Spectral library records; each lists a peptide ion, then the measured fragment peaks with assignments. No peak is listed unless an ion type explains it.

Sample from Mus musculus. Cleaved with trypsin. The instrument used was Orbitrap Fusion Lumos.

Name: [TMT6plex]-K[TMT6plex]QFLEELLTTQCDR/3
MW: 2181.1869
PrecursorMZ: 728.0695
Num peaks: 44
158.092 6 y1-NH3
175.119 54 y1
215.139 3 internal LT
230.113 6 internal TQ
230.170 23 tag ion
273.119 4 y2-NH3
294.217 10 b1^2
358.247 25 b2^2
376.128 4 y3-NH3
393.155 5 y3
431.781 42 b3^2
488.323 28 b4^2
504.186 4 y4-NH3
521.213 6 y4
552.844 48 b5^2
587.428 7 b1
617.366 100 b6^2
622.261 15 y5
673.908 62 b7^2
715.487 4 b2
722.066 12 precursor-H2O^3
722.400 27 precursor-NH3^3
723.309 42 y6
730.449 25 b8^2
730.951 28 b8^2 M+1
771.968 10 b9-H2O^2
772.470 13 b9-H2O^2 M+1
780.974 8 b9^2
781.475 9 b9^2 M+1
836.392 35 y7
862.555 4 b3
949.476 24 y8
975.638 4 b4
1060.508 4 y9-H2O
1078.518 22 y9
1104.680 5 b5
1207.561 22 y10
1233.723 10 b6
1320.645 12 y11
1321.648 12 y11 M+1
1346.807 4 b7
1467.713 6 y12
1595.770 4 y13
1596.775 6 y13 M+1
Assignment confidence: confident

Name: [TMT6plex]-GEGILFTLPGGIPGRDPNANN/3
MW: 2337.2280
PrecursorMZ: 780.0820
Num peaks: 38
120.081 48 F immonium
133.061 4 y1
155.081 13 internal PG
212.103 48 internal PN
230.077 4 y2-NH3
230.170 48 tag ion
231.112 23 internal FT-H2O
247.103 5 y2
249.123 4 internal FT
311.182 6 internal PGR
325.187 16 internal LPGG
416.234 7 b2
426.209 18 internal PGRD
473.255 16 b3
477.722 5 y9^2
529.236 6 y5
558.344 23 a4
586.339 96 b4
671.429 7 a5
699.423 100 b5
818.494 9 a6
846.491 46 b6
919.544 9 a7
929.528 69 b7-H2O
936.428 5 y9-H2O
937.412 42 y9-NH3
947.538 48 b7
954.437 91 y9
1032.628 5 a8
1042.611 13 b8-H2O
1060.622 27 b8
1124.543 5 y11
1125.544 6 y11 M+1
1181.564 10 y12
1260.607 5 y13-H2O
1261.593 35 y13-NH3
1271.717 7 b11
1278.616 63 y13
Assignment confidence: confident